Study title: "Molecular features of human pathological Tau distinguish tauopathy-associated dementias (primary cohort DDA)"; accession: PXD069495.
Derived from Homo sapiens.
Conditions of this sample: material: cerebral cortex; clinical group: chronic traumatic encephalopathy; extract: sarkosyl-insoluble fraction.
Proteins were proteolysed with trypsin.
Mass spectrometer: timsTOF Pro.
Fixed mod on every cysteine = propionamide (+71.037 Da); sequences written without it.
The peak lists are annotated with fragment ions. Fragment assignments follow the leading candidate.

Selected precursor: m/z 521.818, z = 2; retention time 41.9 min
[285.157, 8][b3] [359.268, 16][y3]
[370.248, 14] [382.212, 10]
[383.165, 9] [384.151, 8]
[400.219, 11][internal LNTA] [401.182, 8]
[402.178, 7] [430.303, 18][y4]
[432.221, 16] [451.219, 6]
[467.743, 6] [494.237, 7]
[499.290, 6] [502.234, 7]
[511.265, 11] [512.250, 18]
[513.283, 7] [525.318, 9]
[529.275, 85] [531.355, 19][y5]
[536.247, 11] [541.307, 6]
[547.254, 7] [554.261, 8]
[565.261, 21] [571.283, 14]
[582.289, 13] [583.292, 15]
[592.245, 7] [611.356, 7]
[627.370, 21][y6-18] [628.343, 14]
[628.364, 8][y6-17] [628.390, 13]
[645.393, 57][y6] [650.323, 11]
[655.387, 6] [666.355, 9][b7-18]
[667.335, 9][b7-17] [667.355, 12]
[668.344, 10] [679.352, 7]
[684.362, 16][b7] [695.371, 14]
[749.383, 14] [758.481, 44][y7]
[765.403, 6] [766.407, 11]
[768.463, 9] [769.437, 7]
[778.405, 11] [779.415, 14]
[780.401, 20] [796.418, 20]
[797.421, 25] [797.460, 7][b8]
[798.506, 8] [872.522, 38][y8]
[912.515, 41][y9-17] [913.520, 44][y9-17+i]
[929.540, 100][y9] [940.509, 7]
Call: IGNLNTAIVK - 0.50; alternatively IGNLNTALVK - 0.50
The I/L forms fit the peaks equally well.
Observed mass: 1041.621 Da